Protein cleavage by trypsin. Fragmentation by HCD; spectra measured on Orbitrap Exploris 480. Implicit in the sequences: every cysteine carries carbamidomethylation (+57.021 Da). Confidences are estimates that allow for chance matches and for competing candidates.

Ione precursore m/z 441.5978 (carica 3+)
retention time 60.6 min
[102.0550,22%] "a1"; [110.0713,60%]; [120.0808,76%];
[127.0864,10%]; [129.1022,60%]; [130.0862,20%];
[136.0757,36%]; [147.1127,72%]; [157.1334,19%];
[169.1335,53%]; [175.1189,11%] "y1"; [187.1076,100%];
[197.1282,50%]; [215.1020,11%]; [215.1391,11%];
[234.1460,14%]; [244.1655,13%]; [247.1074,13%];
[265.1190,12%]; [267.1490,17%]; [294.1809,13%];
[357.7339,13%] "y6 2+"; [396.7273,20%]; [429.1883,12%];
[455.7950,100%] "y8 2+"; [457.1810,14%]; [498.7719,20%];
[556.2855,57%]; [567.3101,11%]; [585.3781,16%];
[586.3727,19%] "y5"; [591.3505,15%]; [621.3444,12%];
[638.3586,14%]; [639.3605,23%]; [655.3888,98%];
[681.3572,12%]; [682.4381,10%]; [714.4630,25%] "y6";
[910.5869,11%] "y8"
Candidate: ESPVPVKLQLGR
Match probability: 0.90
Modifications: none | Error: -0.2 ppm | Explained intensity: 17% | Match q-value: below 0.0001